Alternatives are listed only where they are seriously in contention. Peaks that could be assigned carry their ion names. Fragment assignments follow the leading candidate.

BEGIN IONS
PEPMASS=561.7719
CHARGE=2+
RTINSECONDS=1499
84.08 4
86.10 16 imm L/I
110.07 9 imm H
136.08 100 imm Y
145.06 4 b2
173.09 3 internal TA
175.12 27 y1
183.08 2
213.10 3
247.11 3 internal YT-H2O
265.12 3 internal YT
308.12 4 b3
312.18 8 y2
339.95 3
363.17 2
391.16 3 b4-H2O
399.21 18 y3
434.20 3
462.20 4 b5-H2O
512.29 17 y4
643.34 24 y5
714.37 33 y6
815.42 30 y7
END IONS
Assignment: SGYTAMLSHR
Posterior probability: 0.99
Modified residues: none
Formula: C47H75N15O15S
Theoretical neutral mass: 1121.5288 Da
Precursor mass error: +0.4 ppm
Share of listed intensity explained: 94%
Backbone bonds with an ion: 8 of 9
Source protein: Phosphopyruvate hydratase (eno, A0ACD4B373)
Position in protein: 355-364
Neutral mass: 1121.529 Da
Residues whose order the peaks leave open: S1-G2

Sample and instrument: The analysed material came from Microbacterium sp. Conditions of this sample: strain: HG3. Proteolysis: trypsin. MS used: Q Exactive HF.